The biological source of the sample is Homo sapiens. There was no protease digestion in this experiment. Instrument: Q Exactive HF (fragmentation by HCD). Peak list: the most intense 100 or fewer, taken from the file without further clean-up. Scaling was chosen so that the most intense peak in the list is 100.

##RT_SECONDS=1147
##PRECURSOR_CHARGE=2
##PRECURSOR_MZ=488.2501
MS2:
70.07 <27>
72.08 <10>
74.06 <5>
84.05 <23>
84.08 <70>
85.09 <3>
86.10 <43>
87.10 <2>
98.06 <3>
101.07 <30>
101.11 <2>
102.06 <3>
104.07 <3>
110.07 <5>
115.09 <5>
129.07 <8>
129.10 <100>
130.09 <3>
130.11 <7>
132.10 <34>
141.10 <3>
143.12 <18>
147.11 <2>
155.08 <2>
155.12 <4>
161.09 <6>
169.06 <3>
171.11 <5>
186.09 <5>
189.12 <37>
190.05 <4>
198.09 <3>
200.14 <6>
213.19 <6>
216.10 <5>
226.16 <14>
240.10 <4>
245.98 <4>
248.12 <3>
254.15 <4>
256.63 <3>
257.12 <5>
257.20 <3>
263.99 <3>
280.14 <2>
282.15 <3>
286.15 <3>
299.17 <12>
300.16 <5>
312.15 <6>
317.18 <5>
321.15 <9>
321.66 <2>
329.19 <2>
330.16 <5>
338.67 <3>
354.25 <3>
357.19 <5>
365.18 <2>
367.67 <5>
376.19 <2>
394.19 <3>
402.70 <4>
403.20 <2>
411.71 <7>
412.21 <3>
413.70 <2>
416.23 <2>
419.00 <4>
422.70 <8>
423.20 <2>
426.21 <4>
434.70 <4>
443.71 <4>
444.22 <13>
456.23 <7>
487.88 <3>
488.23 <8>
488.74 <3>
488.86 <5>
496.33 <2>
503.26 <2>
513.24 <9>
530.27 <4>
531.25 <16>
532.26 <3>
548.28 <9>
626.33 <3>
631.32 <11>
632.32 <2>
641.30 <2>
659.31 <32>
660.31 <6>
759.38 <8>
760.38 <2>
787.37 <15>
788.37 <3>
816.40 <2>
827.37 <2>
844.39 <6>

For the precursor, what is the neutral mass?
From (m/z − 1.00728) × 2 we get 974.486 Da.

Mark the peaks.
* 84.05 = immonium E-H2O
* 86.10 = immonium L/I
* 87.10 = immonium L/I iso1
* 101.07 = immonium Q
* 102.06 = immonium E
* 132.10 = y1
* 171.11 = y2-H2O
* 189.12 = y2
* 257.12 = b5-H2O(2+)
* 286.15 = b2
* 299.17 = y3-H2O
* 300.16 = y3-NH3
* 317.18 = y3
* 321.15 = b6-H2O(2+)
* 321.66 = b6-H2O(2+) iso1
* 329.19 = a3
* 330.16 = b6(2+)
* 357.19 = b3
* 394.19 = b7(2+)
* 413.70 = b8-H2O(2+)
* 416.23 = a4
* 422.70 = b8(2+)
* 423.20 = b8(2+) iso1
* 426.21 = b4-H2O
* 444.22 = b4
* 503.26 = a5
* 513.24 = b5-H2O
* 531.25 = b5
* 532.26 = b5 iso1
* 631.32 = a6
* 632.32 = a6 iso1
* 641.30 = b6-H2O
* 659.31 = b6
* 660.31 = b6 iso1
* 759.38 = a7
* 760.38 = a7 iso1
* 787.37 = b7
* 788.37 = b7 iso1
* 816.40 = a8
* 827.37 = b8-NH3
* 844.39 = b8

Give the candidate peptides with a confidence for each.
REASSQQGL
Confidence in the match: 0.99

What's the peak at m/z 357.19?
Identity of m/z 357.19: b3 - the first 3 residues (REA), charge 1+.

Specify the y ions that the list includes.
y1, y2 and y3.

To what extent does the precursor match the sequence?
m/z calculated: 488.2463. Resulting error: +7.7 ppm.

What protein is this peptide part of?
Src substrate cortactin (CTTN, Q14247), residues 454 to 462.